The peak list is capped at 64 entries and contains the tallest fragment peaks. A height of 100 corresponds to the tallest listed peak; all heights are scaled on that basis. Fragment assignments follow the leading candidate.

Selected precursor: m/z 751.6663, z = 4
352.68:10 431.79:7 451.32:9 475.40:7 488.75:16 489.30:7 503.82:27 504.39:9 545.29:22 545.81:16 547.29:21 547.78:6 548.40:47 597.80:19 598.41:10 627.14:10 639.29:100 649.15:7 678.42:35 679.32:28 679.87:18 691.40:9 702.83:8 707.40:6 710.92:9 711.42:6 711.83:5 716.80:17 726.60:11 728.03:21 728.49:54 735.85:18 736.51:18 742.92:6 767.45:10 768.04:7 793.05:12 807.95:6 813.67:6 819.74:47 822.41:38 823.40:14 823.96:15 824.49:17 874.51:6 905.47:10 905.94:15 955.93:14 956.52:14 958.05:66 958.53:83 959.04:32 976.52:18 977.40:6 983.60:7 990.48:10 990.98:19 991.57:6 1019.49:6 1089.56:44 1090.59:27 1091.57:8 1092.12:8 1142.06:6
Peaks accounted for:
y1: 451.32
y2: 548.40
y5++: 431.79
y6++: 475.40
y7++: 503.82
y8++: 547.29
y9++: 597.80
y11++: 735.85
y15++: 958.05
y15+++: 639.29
y18+++: 728.49
b4: 707.40
b5: 822.41
b7: 976.52
b8: 1089.56
b11++: 710.92
b12++: 767.45
b13++: 823.96
b14++: 905.94
b15++: 955.93
b16-H2O++: 990.48
b5 iso1: 823.40
b7 iso1: 977.40
b8 iso1: 1090.59
Call: [TMTpro]-TGPFDPGLPAYLIYTSGSTGRPK[TMTpro] (0.99)
PTMs: a TMTpro tag on the N-terminus and a TMTpro tag on K23; Error: -0.1 ppm; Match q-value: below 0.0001; Source protein: Siderophore biosynthesis non-ribosomal peptide synthetase modules, Bacillibactin synthetase component F (KY5_0303c, A0A291Q0R2); Location: 612-634; Organism: Streptomyces formicae; Neutral mass: 3002.636 Da; Residues the ladder does not order: T1-F4, P6-G7, P9-Y11, T19-R21

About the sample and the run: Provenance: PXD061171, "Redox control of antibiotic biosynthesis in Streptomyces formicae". Sampled organism(s): Streptomyces formicae. Sample details: material: whole-cell biomass; medium: SFM agar; time: 5 days growth. The enzyme used for digestion was trypsin. Data were collected with CID fragmentation on Orbitrap Eclipse. MS2 resolution: low (0.5 m/z tolerance).